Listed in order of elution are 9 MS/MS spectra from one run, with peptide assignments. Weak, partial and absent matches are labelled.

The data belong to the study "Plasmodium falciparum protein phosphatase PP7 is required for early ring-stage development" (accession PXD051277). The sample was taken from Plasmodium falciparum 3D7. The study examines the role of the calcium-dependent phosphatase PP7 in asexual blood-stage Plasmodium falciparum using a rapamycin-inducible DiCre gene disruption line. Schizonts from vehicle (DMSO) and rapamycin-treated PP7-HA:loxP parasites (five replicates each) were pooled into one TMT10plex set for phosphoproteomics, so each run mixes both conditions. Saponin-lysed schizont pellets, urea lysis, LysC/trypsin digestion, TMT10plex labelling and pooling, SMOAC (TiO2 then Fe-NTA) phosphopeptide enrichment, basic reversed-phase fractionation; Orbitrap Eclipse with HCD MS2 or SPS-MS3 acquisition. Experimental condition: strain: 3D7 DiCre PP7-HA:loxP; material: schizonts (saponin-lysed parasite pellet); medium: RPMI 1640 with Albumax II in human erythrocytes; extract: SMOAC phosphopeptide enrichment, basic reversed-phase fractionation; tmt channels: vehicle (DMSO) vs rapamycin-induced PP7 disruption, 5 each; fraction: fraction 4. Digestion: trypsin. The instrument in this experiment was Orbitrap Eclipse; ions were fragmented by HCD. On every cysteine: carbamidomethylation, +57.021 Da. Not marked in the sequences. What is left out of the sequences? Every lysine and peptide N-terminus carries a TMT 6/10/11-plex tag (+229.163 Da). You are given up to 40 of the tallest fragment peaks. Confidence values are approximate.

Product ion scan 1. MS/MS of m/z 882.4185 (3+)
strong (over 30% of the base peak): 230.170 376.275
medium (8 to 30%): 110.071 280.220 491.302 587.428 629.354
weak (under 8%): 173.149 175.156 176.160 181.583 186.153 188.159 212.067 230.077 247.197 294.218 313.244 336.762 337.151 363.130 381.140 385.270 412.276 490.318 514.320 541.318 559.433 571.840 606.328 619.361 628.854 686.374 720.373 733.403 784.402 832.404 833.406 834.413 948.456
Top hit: KIS[Phospho]GSNNDNNDNNNDDK
ID confidence: probable
Runners-up: KISGS[Phospho]NNDNNDNNNDDK [unlikely]
The site of the modification is ambiguous.
Protein match: Sodium/hydrogen exchanger (PF3D7_1303500, Q8IET0)
Organism: Plasmodium falciparum
Explained peaks, taking the likeliest candidate: 376.275 y1 +K; 491.302 y2 +D; 606.328 y3 +D; 720.373 y4 +N; 834.413 y5 +N; 948.456 y6 +N; 587.428 b1 +K; 294.218 b1^2; 385.270 b3-98^2; 514.320 b6-98^2; 628.854 b8-98^2; 559.433 a1; 230.170 whole tag

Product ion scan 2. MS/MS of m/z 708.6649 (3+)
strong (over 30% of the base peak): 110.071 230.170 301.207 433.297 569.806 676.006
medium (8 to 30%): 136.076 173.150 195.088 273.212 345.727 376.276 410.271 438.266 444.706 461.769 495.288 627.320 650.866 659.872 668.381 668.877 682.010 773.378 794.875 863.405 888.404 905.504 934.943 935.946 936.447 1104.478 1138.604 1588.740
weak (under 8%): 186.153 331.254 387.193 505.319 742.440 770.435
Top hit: AHGYDDSEYS[Phospho]TRGK
ID confidence: probable
Runners-up: AHGYDDSEYST[Phospho]RGK [unlikely]
The site of the modification is ambiguous.
Protein match: AP2 domain transcription factor AP2-O5, putative (PF3D7_1449500, Q8IKY0)
Organism: Plasmodium falciparum
Explained peaks, taking the likeliest candidate: 376.276 y1 +K; 433.297 y2 +G; 345.727 y4^2 +TR; 301.207 b1 +A; 438.266 b2 +H; 495.288 b3 +G; 773.378 b5 +YD; 387.193 b5^2; 888.404 b6 +D; 444.706 b6^2; 1104.478 b8 +SE; 461.769 y6-98^2; 1138.604 y8-98; 569.806 y8-98^2; 627.320 y9-98^2; 1588.740 y12-98; 794.875 y12-98^2; 863.405 y13-98^2; 273.212 a1; 410.271 a2; 676.006 precursor-98^3; 195.088 int. HG; 110.071 H immonium; 136.076 Y immonium; 230.170 whole tag

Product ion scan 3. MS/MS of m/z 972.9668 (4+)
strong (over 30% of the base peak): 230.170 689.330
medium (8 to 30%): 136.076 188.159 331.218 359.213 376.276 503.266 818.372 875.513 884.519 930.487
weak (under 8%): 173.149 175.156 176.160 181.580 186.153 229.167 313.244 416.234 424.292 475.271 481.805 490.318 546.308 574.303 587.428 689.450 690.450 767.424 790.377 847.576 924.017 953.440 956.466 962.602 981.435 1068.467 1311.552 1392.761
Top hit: EGSADEYSQDNNNNKTDDQNNDDNKK
ID confidence: probable
Protein match: Rhoptry protein (PF3D7_1229300, Q8I5C6)
Organism: Plasmodium falciparum
Explained peaks: 376.276 y1 +K; 847.576 y3 +NK; 424.292 y3^2; 962.602 y4 +D; 481.805 y4^2; 359.213 b1 +E; 416.234 b2 +G; 503.266 b3 +S; 574.303 b4 +A; 689.330 b5 +D; 818.372 b6 +E; 981.435 b7 +Y; 1068.467 b8 +S; 1311.552 b10 +QD; 331.218 a1; 475.271 a3; 546.308 a4; 790.377 a6; 953.440 a7; 136.076 Y immonium; 230.170 whole tag

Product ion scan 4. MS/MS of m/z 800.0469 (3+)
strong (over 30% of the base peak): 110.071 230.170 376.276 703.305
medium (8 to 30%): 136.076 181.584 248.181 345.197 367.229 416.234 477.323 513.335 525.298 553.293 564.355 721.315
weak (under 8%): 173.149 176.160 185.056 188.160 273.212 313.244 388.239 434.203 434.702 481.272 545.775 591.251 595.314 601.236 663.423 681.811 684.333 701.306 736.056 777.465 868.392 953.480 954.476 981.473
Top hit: DAHMNS[Phospho]LHENYNVSTK
ID confidence: probable
Runners-up: DAHMNSLHENY[Phospho]NVSTK [unlikely]
The site of the modification is ambiguous.
Protein match: Uncharacterized protein (PF3D7_1140400, Q8IHW1)
Organism: Plasmodium falciparum
Explained peaks, taking the likeliest candidate: 376.276 y1 +K; 477.323 y2 +T; 564.355 y3 +S; 663.423 y4 +V; 777.465 y5 +N; 345.197 b1 +D; 416.234 b2 +A; 553.293 b3 +H; 684.333 b4 +M; 434.203 b6-98^2; 388.239 a2; 525.298 a3; 110.071 H immonium; 136.076 Y immonium; 230.170 whole tag

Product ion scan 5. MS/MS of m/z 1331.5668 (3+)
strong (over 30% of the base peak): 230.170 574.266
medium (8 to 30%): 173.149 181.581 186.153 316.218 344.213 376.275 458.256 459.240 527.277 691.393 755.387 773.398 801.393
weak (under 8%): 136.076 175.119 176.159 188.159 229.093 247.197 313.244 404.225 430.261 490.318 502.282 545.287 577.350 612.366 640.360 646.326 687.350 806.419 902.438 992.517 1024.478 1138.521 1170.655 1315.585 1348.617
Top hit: NDDINTYS[Phospho]SCKDDMNNSDDEESVDNSNK
ID confidence: unlikely
Runners-up: NDDINTYSSCKDDMNNS[Phospho]DDEESVDNSNK [unlikely]; NDDINTYSS[Phospho]CKDDMNNSDDEESVDNSNK [unlikely]; NDDINTY[Phospho]SSCKDDMNNSDDEESVDNSNK [unlikely]
The site of the modification is ambiguous.
Protein match: K Homology domain-containing protein (PF3D7_1359600, A0A5K1K8U0)
Organism: Plasmodium falciparum
Explained peaks, taking the likeliest candidate: 376.275 y1 +K; 490.318 y2 +N; 577.350 y3 +S; 691.393 y4 +N; 806.419 y5 +D; 992.517 y7 +SV; 344.213 b1 +N; 459.240 b2 +D; 574.266 b3 +D; 687.350 b4 +I; 801.393 b5 +N; 902.438 b6 +T; 316.218 a1; 773.398 a5; 136.076 Y immonium; 230.170 whole tag

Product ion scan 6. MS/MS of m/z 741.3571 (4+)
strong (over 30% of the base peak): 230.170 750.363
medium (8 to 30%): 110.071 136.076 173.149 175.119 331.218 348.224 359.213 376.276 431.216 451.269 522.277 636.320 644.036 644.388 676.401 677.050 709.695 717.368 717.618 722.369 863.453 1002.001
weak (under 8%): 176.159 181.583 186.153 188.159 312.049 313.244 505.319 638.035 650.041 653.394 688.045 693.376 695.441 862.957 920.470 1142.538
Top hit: EYNNIYDEEDNKS[Phospho]DKYR
ID confidence: likely
Runners-up: EYNNIY[Phospho]DEEDNKSDKYR [unlikely]
The site of the modification is ambiguous.
Protein match: Btz domain-containing protein (PF3D7_1415400, Q8ILU2)
Organism: Plasmodium falciparum
Explained peaks, taking the likeliest candidate: 175.119 y1 +R; 695.441 y3 +KY; 348.224 y3^2; 359.213 b1 +E; 522.277 b2 +Y; 636.320 b3 +N; 750.363 b4 +N; 863.453 b5 +I; 331.218 a1; 722.369 a4; 136.076 Y immonium; 230.170 whole tag

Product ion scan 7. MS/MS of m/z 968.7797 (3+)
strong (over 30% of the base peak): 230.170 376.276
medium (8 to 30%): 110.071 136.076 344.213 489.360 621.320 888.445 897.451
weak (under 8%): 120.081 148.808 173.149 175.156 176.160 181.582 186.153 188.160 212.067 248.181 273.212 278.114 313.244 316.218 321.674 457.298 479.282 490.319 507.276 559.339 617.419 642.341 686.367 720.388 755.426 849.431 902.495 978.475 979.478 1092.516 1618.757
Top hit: NYNVEENMEYDS[Phospho]LNNFSRK
ID confidence: possible
Runners-up: NYNVEENMEYDSLNNFS[Phospho]RK [possible]; NYNVEENMEY[Phospho]DSLNNFSRK [unlikely]
The site of the modification is ambiguous.
Protein match: Syntaxin, Qa-SNARE family (PF3D7_1104100, Q8IIW1)
Organism: Plasmodium falciparum
Explained peaks, taking the likeliest candidate: 376.276 y1 +K; 344.213 b1 +N; 507.276 b2 +Y; 621.320 b3 +N; 720.388 b4 +V; 849.431 b5 +E; 978.475 b6 +E; 1092.516 b7 +N; 316.218 a1; 479.282 a2; 120.081 F immonium; 136.076 Y immonium; 230.170 whole tag; 979.478 b6+i

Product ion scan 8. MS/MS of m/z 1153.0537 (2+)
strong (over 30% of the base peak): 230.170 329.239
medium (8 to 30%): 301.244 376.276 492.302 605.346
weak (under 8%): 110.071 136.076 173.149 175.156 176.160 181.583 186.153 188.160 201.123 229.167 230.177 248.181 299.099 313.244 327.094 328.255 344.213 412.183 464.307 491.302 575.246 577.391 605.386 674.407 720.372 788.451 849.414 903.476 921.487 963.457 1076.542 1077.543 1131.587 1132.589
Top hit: VYLS[Phospho]NDIDINEDNDK
ID confidence: confident
Protein match: Amino acid transporter, putative (PF3D7_1208400, Q8I5W4)
Organism: Plasmodium falciparum
Explained peaks: 376.276 y1 +K; 491.302 y2 +D; 605.346 y3 +N; 720.372 y4 +D; 849.414 y5 +E; 963.457 y6 +N; 1076.542 y7 +I; 329.239 b1 +V; 492.302 b2 +Y; 605.386 b3 +L; 674.407 b4-98; 788.451 b5-98; 903.476 b6-98; 1131.587 b8-98; 301.244 a1; 464.307 a2; 577.391 a3; 136.076 Y immonium; 230.170 whole tag; 1077.543 y7+i; 1132.589 b8-98+i

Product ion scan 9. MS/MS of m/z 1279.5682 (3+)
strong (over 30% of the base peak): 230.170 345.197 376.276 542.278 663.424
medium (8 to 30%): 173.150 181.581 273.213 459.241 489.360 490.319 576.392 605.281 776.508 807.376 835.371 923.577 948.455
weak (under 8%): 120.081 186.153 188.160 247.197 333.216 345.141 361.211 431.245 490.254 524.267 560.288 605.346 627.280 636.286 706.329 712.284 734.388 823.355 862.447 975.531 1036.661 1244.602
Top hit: DNT[Phospho]PRSCNDYNNVNDS[Phospho]SNTQDIFISSLK
ID confidence: unlikely
Runners-up: DNT[Phospho]PRSCNDYNNVNDSS[Phospho]NTQDIFISSLK [unlikely]; DNT[Phospho]PRSCNDYNNVNDSSNT[Phospho]QDIFISSLK [unlikely]; DNT[Phospho]PRSCNDY[Phospho]NNVNDSSNTQDIFISSLK [unlikely]
The site of the modification is ambiguous.
Explained peaks, taking the likeliest candidate: 376.276 y1 +K; 489.360 y2 +L; 576.392 y3 +S; 663.424 y4 +S; 776.508 y5 +I; 923.577 y6 +F; 1036.661 y7 +I; 345.197 b1 +D; 459.241 b2 +N; 542.278 b3-98; 636.286 b9-98^2; 431.245 a2; 345.141 int. TQD; 120.081 F immonium; 230.170 whole tag